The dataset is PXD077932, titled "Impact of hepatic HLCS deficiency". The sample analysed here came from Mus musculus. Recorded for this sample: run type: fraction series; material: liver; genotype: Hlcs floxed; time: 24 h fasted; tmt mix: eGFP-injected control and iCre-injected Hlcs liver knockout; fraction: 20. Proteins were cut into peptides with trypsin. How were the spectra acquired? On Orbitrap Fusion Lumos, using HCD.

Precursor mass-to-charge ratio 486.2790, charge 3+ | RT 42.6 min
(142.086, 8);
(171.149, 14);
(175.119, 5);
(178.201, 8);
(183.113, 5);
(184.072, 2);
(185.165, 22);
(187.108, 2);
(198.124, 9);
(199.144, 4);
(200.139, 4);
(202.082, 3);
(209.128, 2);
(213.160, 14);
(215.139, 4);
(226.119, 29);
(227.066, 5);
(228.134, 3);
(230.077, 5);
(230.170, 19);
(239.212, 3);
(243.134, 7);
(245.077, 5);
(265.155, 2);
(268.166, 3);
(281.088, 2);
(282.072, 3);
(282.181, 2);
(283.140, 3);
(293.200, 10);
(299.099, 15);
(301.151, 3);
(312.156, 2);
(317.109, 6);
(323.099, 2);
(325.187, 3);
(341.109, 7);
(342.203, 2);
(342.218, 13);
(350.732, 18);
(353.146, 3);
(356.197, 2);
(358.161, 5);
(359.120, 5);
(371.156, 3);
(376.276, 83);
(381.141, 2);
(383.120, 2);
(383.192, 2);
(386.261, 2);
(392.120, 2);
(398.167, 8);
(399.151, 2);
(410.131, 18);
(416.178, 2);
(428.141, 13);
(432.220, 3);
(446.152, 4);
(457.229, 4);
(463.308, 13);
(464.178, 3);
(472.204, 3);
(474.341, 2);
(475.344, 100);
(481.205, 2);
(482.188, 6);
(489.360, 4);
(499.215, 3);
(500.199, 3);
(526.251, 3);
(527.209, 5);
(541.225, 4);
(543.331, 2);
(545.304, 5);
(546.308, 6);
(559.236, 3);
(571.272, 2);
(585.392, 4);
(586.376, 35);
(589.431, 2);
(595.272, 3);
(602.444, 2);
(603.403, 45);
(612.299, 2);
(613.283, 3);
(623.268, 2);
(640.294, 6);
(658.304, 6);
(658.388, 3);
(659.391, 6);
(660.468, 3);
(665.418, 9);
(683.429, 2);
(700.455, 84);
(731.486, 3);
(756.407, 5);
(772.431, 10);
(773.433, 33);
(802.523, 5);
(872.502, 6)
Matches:
  VLEDNSVPQVK(+229.16) [99%]
Mods: a TMT 6/10/11-plex tag on K11 | Precursor error: +1.1 ppm | Intensity explained: 67% | Bond coverage: 9 of 10 | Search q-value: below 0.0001 | Taxon: Mus musculus
Assigned peaks: 376.276 [y1], 475.344 [y2], 603.403 [y3], 700.455 [y4], 350.732 [y4^2+], 213.160 [b2], 342.203 [b3], 457.229 [b4], 571.272 [b5], 658.304 [b6], 585.392 [y3-H2O], 586.376 [y3-NH3], 683.429 [y4-NH3], 342.218 [y4-NH3^2+], 640.294 [b6-H2O], 185.165 [a2], 184.072 [internal NS-H2O], 187.108 [internal SV], 198.124 [internal PQ-CO], 200.139 [internal QV-CO], 202.082 [internal NS], 215.139 [internal LE-CO], 226.119 [internal PQ], 227.066 [internal ED-H2O], 228.134 [internal QV], 230.077 [internal DN], 243.134 [internal LE], 245.077 [internal ED], 283.140 [internal NSV-H2O], 299.099 [internal DNS-H2O], 301.151 [internal NSV], 317.109 [internal DNS], 325.187 [internal VPQ], 341.109 [internal EDN-H2O], 358.161 [internal LED], 359.120 [internal EDN], 416.178 [internal DNSV], 446.152 [internal EDNS], 472.204 [internal LEDN], 230.170 [whole tag]